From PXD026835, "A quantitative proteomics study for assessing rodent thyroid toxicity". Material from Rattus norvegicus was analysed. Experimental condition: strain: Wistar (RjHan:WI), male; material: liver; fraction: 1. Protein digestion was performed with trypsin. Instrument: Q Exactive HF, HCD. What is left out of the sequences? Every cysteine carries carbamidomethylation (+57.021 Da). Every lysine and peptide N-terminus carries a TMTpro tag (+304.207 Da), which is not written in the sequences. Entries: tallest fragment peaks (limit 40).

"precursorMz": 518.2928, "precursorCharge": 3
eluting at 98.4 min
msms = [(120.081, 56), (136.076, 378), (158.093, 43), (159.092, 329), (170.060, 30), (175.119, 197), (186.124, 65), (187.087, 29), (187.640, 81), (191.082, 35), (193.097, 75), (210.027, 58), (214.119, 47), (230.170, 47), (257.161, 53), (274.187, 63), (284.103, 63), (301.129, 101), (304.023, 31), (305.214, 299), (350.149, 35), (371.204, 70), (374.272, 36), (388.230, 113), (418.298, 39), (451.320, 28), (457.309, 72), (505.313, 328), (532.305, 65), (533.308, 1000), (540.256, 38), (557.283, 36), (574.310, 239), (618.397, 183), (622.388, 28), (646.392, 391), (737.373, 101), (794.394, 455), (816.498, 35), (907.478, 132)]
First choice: PMILGYWNVR (confidence 0.99)
Molecular formula: C67[13C]7H114N16[15N]2O16S
Error: +0.6 ppm
Intensity explained: 86%
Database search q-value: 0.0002
Precursor neutral mass: 1551.857 Da
Annotation:
533.308	b2
794.394	y6
646.392	b3
136.076	immonium Y
159.092	immonium W
505.313	a2
305.214	whole tag
574.310	y4
175.119	y1
618.397	a3
907.478	y7
388.230	y3
301.129	int WN
737.373	y5
371.204	y3-NH3
186.124	int NV-CO
274.187	y2
257.161	y2-NH3
214.119	int NV
158.093	y1-NH3
374.272	a1
557.283	y4-NH3
350.149	int YW
816.498	b5